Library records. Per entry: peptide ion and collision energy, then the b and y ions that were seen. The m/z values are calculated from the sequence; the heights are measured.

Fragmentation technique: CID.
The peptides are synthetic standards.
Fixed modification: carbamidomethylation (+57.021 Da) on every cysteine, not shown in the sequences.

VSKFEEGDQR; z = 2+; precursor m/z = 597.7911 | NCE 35
#1 175.119	32 (y1)
#2 187.108	8 (b2)
#3 302.638	4 (y5++)
#4 303.178	463 (y2)
#5 315.203	98 (b3)
#6 367.159	2 (y6++)
#7 389.193	4 (b7++)
#8 418.204	25 (y3)
#9 440.693	10 (y7++)
#10 462.271	226 (b4)
#11 475.226	308 (y4)
#12 504.741	954 (y8++)
#13 548.257	555 (y9++)
#14 591.314	83 (b5)
#15 604.269	127 (y5)
#16 720.356	145 (b6)
#17 733.311	551 (y6)
#18 777.378	14 (b7)
#19 880.380	1000 (y7)
#20 892.405	421 (b8)
#21 1008.474	53 (y8)
#22 1020.463	34 (b9)
#23 1095.506	7 (y9)

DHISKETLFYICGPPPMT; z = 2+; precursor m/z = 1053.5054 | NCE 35
#1 348.159	77 (y3)
#2 366.177	113 (b3)
#3 445.212	443 (y4)
#4 453.209	65 (b4)
#5 536.277	11 (b9++)
#6 542.264	704 (y5)
#7 581.304	96 (b5)
#8 599.286	440 (y6)
#9 674.351	41 (b11++)
#10 710.347	97 (b6)
#11 754.366	95 (b12++)
#12 759.316	505 (y7)
#13 811.394	181 (b7)
#14 827.404	33 (y14++)
#15 831.403	43 (b14++)
#16 872.400	762 (y8)
#17 879.930	55 (b15++)
#18 924.479	714 (b8)
#19 927.462	101 (y16++)
#20 928.456	109 (b16++)
#21 993.976	113 (b17++)
#22 1035.464	1000 (y9)

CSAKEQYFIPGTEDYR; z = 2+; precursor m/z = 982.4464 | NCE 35
#1 319.107	18 (b3)
#2 338.182	146 (y2)
#3 447.202	15 (b4)
#4 453.209	15 (y3)
#5 475.733	1 (y8++)
#6 549.267	6 (y9++)
#7 564.263	2 (b9++)
#8 576.245	23 (b5)
#9 582.252	12 (y4)
#10 641.300	1 (b11++)
#11 683.299	7 (y5)
#12 704.303	36 (b6)
#13 740.321	36 (y6)
#14 756.345	3 (b13++)
#15 759.349	2 (y12++)
#16 823.396	43 (y13++)
#17 837.374	1000 (y7)
#18 858.915	33 (y14++)
#19 867.367	60 (b7)
#20 895.391	1 (b15++)
#21 902.431	8 (y15++)
#22 950.458	193 (y8)
#23 1014.435	64 (b8)
#24 1097.526	139 (y9)
#25 1127.519	483 (b9)
#26 1224.572	13 (b10)
#27 1260.589	99 (y10)
#28 1281.593	6 (b11)
#29 1382.641	9 (b12)
#30 1388.648	69 (y11)
#31 1511.683	9 (b13)
#32 1517.691	72 (y12)
#33 1626.710	123 (b14)
#34 1645.786	6 (y13)
#35 1716.823	1 (y14)
#36 1789.774	6 (b15)